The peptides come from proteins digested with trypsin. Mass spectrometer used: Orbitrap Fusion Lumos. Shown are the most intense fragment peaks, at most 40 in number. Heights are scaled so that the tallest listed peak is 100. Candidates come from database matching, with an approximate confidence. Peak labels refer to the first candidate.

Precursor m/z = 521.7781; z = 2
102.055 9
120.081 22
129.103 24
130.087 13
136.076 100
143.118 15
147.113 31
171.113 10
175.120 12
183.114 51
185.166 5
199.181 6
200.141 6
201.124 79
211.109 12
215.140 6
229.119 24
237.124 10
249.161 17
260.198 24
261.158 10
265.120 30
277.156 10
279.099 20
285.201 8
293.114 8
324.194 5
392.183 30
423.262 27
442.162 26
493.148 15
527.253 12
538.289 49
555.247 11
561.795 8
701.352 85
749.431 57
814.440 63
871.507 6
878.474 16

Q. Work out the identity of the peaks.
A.
* 147.113 = y1 +K
* 260.198 = y2 +L
* 423.262 = y3 +Y
* 538.289 = y4 +D
* 701.352 = y5 +Y
* 814.440 = y6 +L
* 229.119 = b2 +EV
* 129.103 = y1-H2O
* 130.087 = y1-NH3
* 211.109 = b2-H2O
* 324.194 = b3-H2O
* 102.055 = a1
* 201.124 = a2
* 249.161 = int LY-CO
* 277.156 = int LY
* 279.099 = int YD
* 392.183 = int LYD
* 442.162 = int YDY
* 555.247 = int LYDY
* 136.076 = imm(Y)

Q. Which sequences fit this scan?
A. EVLYDYLK
How sure: 99%

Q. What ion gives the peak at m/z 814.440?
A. That's y6 at m/z 814.440, in other words the last 6 residues (LYDYLK), charge 1+.

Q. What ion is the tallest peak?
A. m/z 136.076 is imm(Y): the immonium ion of tyrosine.

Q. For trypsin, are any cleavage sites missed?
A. None were missed.